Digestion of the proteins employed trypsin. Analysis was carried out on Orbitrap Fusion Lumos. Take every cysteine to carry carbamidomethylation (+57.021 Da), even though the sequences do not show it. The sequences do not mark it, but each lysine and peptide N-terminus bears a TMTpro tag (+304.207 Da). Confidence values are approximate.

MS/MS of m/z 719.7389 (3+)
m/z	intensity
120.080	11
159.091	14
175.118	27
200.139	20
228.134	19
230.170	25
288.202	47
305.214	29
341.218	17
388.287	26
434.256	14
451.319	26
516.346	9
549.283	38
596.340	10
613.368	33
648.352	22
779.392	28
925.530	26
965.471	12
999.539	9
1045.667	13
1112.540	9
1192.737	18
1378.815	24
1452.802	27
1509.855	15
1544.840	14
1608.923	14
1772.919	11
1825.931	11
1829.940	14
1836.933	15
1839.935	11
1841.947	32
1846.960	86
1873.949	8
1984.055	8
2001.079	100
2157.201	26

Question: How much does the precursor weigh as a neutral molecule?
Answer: The neutral mass is 2156.195 Da, from (m/z − 1.00728) × 3.

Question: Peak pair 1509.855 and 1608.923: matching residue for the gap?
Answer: The match is valine (V): gap 99.068, residue mass 99.068.

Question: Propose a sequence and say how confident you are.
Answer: EDVMWFKPVELR [secure, 99%]

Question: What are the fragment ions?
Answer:
120.080	immonium F
159.091	immonium W
175.118	y1+
288.202	y2+
305.214	whole tag
434.256	b1+
549.283	b2+
596.340	y5-NH3+
613.368	y5+
648.352	b3+
779.392	b4+
965.471	b5+
1045.667	y6+
1112.540	b6+
1192.737	y7+
1378.815	y8+
1509.855	y9+
1544.840	b7+
1608.923	y10+
2157.201	prec+

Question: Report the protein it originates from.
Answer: Pre-rRNA-processing protein TSR1 homolog (Tsr1, Q5SWD9), residues 720 to 731.

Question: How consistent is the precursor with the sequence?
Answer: The error is 0.0 ppm relative to the theoretical m/z of 719.7389.

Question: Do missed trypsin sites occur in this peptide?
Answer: No missed cleavages.